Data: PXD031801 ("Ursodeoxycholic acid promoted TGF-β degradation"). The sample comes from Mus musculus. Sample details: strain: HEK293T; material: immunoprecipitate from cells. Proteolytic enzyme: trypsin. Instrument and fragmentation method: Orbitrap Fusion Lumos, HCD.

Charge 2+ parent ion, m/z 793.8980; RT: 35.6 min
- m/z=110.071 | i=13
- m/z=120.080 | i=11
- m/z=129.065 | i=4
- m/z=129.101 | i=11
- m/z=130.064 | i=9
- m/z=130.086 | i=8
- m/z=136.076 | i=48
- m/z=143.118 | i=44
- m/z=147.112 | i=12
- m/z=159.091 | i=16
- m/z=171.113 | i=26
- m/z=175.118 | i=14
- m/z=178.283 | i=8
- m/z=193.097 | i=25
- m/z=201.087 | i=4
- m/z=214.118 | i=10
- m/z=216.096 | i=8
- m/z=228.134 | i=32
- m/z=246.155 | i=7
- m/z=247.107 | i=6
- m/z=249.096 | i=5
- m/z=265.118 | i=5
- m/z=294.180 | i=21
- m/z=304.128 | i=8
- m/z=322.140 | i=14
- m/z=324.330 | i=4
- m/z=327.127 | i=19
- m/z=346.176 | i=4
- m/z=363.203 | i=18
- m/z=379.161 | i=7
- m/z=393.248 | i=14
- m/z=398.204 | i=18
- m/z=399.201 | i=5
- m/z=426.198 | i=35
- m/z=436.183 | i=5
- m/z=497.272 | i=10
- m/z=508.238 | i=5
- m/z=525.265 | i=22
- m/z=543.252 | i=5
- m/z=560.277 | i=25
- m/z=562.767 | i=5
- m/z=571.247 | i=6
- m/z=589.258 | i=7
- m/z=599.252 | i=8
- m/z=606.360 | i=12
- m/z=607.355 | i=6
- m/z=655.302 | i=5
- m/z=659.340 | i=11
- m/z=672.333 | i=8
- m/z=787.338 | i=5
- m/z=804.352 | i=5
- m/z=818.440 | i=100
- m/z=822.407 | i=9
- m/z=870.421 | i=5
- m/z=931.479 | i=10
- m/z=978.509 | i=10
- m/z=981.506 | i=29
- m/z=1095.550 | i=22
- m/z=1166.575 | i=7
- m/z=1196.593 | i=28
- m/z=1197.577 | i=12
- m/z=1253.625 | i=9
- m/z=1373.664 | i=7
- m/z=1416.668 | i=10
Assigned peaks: 120.080 -> imm(F); 129.101 -> y_1-H2O; 130.086 -> y_1-NH3; 136.076 -> imm(Y); 143.118 -> a_2; 147.112 -> y_1; 171.113 -> b_2; 214.118 -> int(NV); 216.096 -> int(TN); 228.134 -> b_3; 247.107 -> int(YT-H2O); 265.118 -> int(YT); 294.180 -> y_2; 304.128 -> int(GYT-H2O); 322.140 -> int(GYT); 327.127 -> int(PDN); 379.161 -> int(YTN); 393.248 -> y_3; 426.198 -> int(PDNV); 436.183 -> int(GYTN); 525.265 -> int(PDNVV); 589.258 -> b_6-NH3; 606.360 -> y_5; 672.333 -> int(PDNVVF); 818.440 -> y_7; 981.506 -> y_8; 1095.550 -> y_9; 1196.593 -> y_10; 1416.668 -> y_12
Proposed sequence: AVGYTNYPDNVVFK 99%
Formula: C74H107N17O22 | Monoisotopic mass: 1585.7777 Da | Error: +2.4 ppm | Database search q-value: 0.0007 | Cleavage: one end was not made by the enzyme | Residues the ladder does not order: A1-V2, P8-D9, N10-V11